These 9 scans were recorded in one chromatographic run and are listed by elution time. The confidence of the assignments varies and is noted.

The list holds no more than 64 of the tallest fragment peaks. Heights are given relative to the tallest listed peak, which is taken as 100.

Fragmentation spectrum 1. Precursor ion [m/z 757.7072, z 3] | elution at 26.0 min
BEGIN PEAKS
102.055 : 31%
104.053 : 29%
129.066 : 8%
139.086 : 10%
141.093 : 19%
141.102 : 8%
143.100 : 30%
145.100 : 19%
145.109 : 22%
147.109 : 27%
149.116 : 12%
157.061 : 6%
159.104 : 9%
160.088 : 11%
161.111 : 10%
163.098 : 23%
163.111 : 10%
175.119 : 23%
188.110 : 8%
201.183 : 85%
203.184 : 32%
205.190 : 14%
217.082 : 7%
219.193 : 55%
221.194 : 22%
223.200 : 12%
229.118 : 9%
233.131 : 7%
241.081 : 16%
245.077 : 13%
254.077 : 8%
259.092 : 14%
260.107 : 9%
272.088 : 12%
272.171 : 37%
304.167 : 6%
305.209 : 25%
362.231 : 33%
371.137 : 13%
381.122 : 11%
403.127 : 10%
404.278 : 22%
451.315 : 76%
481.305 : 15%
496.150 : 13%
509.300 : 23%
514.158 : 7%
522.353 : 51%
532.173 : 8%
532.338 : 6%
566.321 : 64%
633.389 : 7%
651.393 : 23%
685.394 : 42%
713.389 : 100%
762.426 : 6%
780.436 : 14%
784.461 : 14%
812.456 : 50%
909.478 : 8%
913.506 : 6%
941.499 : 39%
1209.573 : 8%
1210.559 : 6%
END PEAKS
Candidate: [iTRAQ8plex]-GFGFVEMSSDEEEAK[iTRAQ8plex] at M+1 [0.99]
Share of listed intensity explained: 48%
Source protein: RNA-binding region protein (MAE_45870, B0JUG1)
Protein's organism: Microcystis aeruginosa
Annotation:
y1 451.315
y2 522.353
y3 651.393
y4 780.436
y5 909.478
b1 362.231
b2 509.300
b3 566.321
b4 713.389
b5 812.456
b6 941.499
y3-H2O 633.389
y4-H2O 762.426
a2 481.305
a4 685.394
a5 784.461
a6 913.506
imm(E) 102.055
imm(M) 104.053
whole tag 305.209

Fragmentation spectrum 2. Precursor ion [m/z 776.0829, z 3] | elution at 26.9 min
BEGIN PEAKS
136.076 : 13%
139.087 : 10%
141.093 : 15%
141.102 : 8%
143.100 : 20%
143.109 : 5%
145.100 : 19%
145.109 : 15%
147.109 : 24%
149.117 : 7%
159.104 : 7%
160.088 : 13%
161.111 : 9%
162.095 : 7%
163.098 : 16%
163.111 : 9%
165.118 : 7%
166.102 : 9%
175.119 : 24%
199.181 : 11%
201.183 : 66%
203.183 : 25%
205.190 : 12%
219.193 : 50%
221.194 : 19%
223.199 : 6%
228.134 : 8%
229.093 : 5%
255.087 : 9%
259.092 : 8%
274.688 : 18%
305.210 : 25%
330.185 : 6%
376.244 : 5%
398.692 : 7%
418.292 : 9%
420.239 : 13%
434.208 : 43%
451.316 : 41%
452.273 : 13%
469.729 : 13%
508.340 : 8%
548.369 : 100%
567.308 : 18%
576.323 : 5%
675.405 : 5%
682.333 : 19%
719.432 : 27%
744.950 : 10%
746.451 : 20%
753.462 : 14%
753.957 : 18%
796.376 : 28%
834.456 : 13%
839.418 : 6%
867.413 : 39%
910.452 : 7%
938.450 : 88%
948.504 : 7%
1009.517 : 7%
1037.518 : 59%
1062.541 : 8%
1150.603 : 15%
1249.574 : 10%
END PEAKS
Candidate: [iTRAQ8plex]-FDDNAAVIINNDGNPK[iTRAQ8plex] at M+1 [0.99]
Share of listed intensity explained: 46%
Source protein: Large ribosomal subunit protein uL14 (rplN, B0JHZ3)
Protein's organism: Microcystis aeruginosa
Annotation:
y1 451.316
y2 548.369
y2++ 274.688
y4 719.432
y5 834.456
y6 948.504
y7 1062.541
b2 567.308
b3 682.333
b4 796.376
b5 867.413
b6 938.450
b7 1037.518
b8 1150.603
a5 839.418
a6 910.452
a7 1009.517
int(IN) 228.134
int(NN) 229.093
whole tag 305.210

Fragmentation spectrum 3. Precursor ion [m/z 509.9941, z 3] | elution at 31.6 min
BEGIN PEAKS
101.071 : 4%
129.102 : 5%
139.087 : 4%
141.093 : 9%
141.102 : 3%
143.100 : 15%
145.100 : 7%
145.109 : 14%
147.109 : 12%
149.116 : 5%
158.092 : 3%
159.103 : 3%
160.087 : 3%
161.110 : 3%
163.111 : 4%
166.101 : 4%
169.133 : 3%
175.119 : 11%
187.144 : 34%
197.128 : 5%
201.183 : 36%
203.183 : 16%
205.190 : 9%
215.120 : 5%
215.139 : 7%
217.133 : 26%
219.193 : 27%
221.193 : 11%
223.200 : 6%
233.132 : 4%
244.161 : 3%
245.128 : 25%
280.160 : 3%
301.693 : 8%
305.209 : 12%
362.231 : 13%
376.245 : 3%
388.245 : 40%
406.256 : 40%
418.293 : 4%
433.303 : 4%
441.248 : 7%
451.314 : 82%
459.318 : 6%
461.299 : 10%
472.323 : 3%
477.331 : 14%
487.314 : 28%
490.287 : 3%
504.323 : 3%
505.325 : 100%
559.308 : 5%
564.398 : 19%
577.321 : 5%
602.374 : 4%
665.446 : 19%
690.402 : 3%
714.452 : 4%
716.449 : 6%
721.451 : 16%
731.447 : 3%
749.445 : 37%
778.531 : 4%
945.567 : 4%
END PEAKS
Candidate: [iTRAQ8plex]-TVPFITIK[iTRAQ8plex] at M+1 [0.99]
Share of listed intensity explained: 57%
Source protein: DUF3352 domain-containing protein (MAE_15980, B0JV86)
Protein's organism: Microcystis aeruginosa
Annotation:
y1 451.314
y2 564.398
y3 665.446
y4 778.531
b1 406.256
b2 505.325
b3 602.374
b4 749.445
y1-H2O 433.303
b2-H2O 487.314
b6-H2O 945.567
a2 477.331
a4 721.451
int(VP-CO) 169.133
int(IT-CO) 187.144
int(VP) 197.128
int(IT) 215.139
int(PF-CO) 217.133
int(PF) 245.128
whole tag 305.209

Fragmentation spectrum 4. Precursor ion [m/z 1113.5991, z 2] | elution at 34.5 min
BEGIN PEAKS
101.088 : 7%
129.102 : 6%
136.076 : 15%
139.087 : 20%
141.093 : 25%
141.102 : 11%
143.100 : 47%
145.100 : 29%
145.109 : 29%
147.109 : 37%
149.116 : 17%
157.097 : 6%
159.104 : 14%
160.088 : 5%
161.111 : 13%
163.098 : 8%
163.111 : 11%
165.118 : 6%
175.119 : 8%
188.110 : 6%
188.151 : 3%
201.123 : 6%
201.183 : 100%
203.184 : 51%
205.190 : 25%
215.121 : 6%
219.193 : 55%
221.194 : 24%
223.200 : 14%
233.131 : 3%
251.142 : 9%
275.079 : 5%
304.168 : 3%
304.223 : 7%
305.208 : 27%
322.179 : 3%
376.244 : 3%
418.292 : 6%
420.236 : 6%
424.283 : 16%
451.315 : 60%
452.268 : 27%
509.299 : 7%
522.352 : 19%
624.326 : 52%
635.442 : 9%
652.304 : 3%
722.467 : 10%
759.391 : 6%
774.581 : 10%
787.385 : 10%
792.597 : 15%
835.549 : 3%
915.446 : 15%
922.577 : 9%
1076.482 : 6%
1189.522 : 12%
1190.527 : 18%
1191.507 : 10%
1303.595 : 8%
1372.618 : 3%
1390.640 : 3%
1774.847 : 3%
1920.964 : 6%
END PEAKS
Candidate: [iTRAQ8plex]-FGDYQC[Carbamidomethyl]NISLSLAK[iTRAQ8plex] at M+2 [0.90] or [iTRAQ8plex]-FGDYQC[Carbamidomethyl]N[Deamidated]ISLSLAK[iTRAQ8plex] at M+1 [0.10]
The 1 Da shift has two readings: isotope or deamidation.
Share of listed intensity explained: 28%
Source protein: Arginine--tRNA ligase (argS, B0JLI8)
Protein's organism: Microcystis aeruginosa
Annotation (top candidate):
y1 451.315
y2 522.352
y4 722.467
y5 835.549
y6 922.577
b2 509.299
b3 624.326
b4 787.385
b5 915.446
b7 1189.522
b9-NH3 1372.618
a1 424.283
a4 759.391
imm(Y) 136.076
whole tag 305.208
b7 13C 1190.527

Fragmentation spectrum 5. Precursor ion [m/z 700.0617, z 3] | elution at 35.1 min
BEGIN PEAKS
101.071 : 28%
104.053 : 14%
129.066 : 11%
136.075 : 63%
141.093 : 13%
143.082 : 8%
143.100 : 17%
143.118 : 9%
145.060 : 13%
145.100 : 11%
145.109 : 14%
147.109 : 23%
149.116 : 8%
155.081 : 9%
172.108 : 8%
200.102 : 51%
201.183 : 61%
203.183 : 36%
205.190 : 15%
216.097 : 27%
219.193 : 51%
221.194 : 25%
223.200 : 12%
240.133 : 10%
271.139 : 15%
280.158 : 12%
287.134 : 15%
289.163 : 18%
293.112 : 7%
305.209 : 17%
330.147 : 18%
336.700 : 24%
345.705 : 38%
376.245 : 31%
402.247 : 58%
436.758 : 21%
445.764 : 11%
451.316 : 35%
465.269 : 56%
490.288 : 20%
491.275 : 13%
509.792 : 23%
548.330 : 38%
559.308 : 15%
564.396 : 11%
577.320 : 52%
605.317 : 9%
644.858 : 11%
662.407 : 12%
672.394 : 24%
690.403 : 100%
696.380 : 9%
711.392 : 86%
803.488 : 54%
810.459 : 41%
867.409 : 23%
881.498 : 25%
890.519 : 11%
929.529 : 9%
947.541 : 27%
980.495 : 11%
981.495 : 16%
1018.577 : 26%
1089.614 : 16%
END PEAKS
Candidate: [iTRAQ8plex]-ANSLISGAAQAVYN[Ammonia-loss]K[iTRAQ8plex] [0.75] or anything else [0.25]
Annotation:
y1 451.316
y2 548.330
y3 711.392
y4 810.459
y5 881.498
b1 376.245
b2 490.288
b3 577.320
b4 690.403
b5 803.488
b6 890.519
b7 947.541
b8 1018.577
b9 1089.614
b3-H2O 559.308
b4-H2O 672.394
b7-H2O 929.529
a4 662.407
int(GA) 129.066
int(AA) 143.082
int(SG) 145.060
int(AQ-CO) 172.108
int(AQ) 200.102
int(SGA) 216.097
int(AAQ) 271.139
int(SGAA) 287.134
imm(Q) 101.071
imm(Y) 136.075
whole tag 305.209

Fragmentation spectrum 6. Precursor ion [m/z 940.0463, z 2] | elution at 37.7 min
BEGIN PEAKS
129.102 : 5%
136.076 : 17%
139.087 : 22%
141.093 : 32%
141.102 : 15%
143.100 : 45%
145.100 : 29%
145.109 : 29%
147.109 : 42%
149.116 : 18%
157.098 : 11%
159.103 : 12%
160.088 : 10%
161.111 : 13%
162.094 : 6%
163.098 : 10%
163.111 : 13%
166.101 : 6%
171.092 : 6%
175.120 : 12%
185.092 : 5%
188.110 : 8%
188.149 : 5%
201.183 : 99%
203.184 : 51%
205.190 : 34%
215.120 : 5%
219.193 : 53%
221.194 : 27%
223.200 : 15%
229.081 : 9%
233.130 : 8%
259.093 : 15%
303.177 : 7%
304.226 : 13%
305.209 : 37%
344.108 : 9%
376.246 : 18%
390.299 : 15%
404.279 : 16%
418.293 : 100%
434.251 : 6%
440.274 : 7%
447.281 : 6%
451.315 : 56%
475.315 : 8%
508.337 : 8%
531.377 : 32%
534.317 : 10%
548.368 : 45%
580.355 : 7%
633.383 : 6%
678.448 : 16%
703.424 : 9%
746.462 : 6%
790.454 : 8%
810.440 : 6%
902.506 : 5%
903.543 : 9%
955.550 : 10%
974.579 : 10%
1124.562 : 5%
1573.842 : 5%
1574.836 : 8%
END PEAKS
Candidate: [iTRAQ8plex]-LIFYNLTEEK[iTRAQ8plex] at M+1 [0.99]
Share of listed intensity explained: 25%
Source protein: SbsA Ig-like domain-containing protein (MAE_01990, B0JM04)
Protein's organism: Microcystis aeruginosa
Annotation:
y1 451.315
y2 580.355
y4 810.440
b1 418.293
b2 531.377
b3 678.448
b5 955.550
a1 390.299
imm(Y) 136.076
whole tag 305.209

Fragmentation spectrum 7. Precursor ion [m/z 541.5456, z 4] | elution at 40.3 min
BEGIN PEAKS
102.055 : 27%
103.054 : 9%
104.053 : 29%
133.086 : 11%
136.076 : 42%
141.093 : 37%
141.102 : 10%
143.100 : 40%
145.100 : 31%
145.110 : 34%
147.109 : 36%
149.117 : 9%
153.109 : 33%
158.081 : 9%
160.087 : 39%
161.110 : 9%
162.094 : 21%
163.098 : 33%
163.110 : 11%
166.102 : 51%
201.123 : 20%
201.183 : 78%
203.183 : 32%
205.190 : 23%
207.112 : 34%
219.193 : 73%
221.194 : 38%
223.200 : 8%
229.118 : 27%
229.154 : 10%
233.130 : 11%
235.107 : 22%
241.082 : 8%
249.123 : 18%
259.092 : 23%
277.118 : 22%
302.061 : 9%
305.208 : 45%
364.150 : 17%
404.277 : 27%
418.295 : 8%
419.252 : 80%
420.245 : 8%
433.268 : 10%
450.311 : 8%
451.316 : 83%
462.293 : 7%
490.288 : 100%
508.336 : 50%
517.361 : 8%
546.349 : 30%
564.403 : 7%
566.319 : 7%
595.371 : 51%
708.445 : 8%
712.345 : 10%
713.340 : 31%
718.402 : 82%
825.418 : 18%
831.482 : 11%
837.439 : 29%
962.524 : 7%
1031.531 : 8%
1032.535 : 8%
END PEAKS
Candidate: [iTRAQ8plex]-NALDLMSFEELSGK[iTRAQ8plex] at M+1 [0.99]
Share of listed intensity explained: 35%
Source protein: NADPH-dependent FMN reductase (MAE_02900, B0JMU8)
Protein's organism: Microcystis aeruginosa
Annotation:
y1 451.316
y2 508.336
y3 595.371
y4 708.445
b1 419.252
b2 490.288
b4 718.402
b5 831.482
b6 962.524
b7-H2O 1031.531
b7-NH3 1032.535
a2 462.293
int(SFE) 364.150
imm(E) 102.055
imm(M) 104.053
whole tag 305.208

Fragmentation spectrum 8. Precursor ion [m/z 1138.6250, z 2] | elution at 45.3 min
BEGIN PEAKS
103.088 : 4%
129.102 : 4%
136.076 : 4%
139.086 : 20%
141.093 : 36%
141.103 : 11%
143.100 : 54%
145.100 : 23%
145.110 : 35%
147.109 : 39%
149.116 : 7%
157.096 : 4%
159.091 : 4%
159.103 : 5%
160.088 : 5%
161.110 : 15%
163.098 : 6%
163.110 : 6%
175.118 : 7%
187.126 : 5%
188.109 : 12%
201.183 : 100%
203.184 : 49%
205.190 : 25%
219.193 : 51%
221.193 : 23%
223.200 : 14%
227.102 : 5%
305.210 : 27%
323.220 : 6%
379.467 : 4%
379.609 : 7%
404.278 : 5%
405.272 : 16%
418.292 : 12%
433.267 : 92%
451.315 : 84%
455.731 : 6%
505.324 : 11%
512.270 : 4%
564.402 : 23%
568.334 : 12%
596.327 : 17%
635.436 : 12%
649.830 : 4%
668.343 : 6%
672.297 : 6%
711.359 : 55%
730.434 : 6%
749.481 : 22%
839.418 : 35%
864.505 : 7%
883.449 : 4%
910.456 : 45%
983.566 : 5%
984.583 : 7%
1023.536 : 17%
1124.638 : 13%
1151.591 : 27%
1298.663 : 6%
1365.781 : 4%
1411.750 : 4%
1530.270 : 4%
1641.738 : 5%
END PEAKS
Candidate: [iTRAQ8plex]-QYDQALQFIDNALK[iTRAQ8plex] at M+1 [0.99]
Share of listed intensity explained: 44%
Source protein: Tetratricopeptide TPR_2 (MAE_53600, B0JYE4)
Protein's organism: Microcystis aeruginosa
Annotation:
y1 451.315
y2 564.402
y3 635.436
y4 749.481
y5 864.505
y7 1124.638
y9 1365.781
b1 433.267
b2 596.327
b3 711.359
b4 839.418
b5 910.456
b6 1023.536
b7 1151.591
b8 1298.663
b9 1411.750
a1 405.272
a2 568.334
imm(Y) 136.076
whole tag 305.210

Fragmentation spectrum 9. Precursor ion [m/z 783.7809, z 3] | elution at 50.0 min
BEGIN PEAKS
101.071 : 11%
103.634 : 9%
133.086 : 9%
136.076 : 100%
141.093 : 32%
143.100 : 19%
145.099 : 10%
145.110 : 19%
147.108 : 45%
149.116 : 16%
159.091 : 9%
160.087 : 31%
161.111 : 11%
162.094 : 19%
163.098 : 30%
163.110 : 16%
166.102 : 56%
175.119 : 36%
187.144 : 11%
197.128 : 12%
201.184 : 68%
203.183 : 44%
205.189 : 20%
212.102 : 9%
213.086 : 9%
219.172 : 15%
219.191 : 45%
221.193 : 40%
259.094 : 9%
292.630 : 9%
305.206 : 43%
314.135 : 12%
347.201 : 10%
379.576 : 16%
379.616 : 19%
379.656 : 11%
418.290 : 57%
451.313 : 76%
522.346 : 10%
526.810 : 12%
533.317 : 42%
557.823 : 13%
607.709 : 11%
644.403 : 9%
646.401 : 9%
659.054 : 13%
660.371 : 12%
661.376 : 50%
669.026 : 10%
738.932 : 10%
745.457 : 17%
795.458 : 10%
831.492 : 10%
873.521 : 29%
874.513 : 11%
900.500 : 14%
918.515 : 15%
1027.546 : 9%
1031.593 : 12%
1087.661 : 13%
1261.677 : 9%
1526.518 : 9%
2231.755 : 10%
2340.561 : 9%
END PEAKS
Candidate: [iTRAQ8plex]-LN[Deamidated]QIGSLTETLQTIALATR at M+1 [0.90]
Share of listed intensity explained: 24%
Source protein: Enolase (eno, B0JMP6)
Protein's organism: Microcystis aeruginosa
Annotation:
y1 175.119
y3 347.201
y6 644.403
y7 745.457
y8 873.521
y10 1087.661
b1 418.290
b2 533.317
b3 661.376
b5 831.492
b6 918.515
b7 1031.593
b9 1261.677
b6-H2O 900.500
imm(Q) 101.071

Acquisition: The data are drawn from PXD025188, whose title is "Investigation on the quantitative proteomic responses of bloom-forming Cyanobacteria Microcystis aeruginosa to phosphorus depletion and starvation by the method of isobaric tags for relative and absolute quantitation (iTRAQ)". The biological source of the sample is Microcystis aeruginosa. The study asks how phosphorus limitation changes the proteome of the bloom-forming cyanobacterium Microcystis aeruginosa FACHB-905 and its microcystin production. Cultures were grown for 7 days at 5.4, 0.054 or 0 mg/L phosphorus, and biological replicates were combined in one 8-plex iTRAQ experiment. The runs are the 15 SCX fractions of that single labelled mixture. enzyme=trypsin. Measured on Q Exactive HF (HCD).